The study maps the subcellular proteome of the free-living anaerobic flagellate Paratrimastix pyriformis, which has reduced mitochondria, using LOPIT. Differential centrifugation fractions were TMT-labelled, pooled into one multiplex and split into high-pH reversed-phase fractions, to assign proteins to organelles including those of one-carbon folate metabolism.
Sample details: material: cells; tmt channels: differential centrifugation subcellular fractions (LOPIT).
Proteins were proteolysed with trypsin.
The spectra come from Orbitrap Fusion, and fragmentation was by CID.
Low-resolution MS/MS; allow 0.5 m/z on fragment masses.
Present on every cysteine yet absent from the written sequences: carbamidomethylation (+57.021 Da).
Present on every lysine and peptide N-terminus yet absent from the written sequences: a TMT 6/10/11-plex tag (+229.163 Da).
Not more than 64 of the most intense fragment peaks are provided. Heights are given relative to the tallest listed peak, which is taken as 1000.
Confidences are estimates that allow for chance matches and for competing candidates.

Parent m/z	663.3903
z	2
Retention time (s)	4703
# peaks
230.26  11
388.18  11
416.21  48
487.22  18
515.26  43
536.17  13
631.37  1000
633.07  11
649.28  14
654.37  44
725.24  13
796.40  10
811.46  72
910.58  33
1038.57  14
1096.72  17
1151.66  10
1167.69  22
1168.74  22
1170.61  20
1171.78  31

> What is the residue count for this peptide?
12 residues in total.

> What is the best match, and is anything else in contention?
1. GEVPLAGGGALR (confidence 99%)

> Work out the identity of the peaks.
388.18 [a2], 515.26 [b3], 654.37 [parent-H2O 2+], 811.46 [y9], 1038.57 [b10], 1151.66 [b11]

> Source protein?
Uncharacterized protein (PAPYR_2610, A0ABQ8UTS9), residues 1881 to 1892.

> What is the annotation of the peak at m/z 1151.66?
That peak, m/z 1151.66, is b11: the first 11 residues (GEVPLAGGGAL), charge 1+.